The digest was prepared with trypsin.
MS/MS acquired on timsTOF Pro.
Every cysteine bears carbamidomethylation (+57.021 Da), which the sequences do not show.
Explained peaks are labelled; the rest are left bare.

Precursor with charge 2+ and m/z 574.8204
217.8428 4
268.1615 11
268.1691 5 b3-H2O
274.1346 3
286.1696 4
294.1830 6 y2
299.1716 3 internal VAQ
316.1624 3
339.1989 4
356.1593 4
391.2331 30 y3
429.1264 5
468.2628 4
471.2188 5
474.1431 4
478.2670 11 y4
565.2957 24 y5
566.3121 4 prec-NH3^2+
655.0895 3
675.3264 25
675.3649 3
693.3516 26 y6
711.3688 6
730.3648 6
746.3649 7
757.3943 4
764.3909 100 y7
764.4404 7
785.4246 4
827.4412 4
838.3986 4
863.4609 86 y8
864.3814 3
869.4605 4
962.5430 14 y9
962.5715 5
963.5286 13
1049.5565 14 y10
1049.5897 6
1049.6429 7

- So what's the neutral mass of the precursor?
  1147.626 Da, obtained as 2 × (m/z − 1.00728).

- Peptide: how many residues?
  Residues: 11.

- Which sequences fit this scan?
  VSVVAQSSPFK
Confidence: secure

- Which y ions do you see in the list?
  y2, y3, y4, y5, y6, y7, y8, y9 and y10.

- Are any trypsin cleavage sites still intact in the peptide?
  Missed cleavages: none.

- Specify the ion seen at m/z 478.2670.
  m/z: 478.2670 | Ion: y4 | Description: the last 4 residues (SPFK), charge 1+

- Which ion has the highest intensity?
  At m/z 764.3909 the ion is y7, which denotes the last 7 residues (AQSSPFK), charge 1+.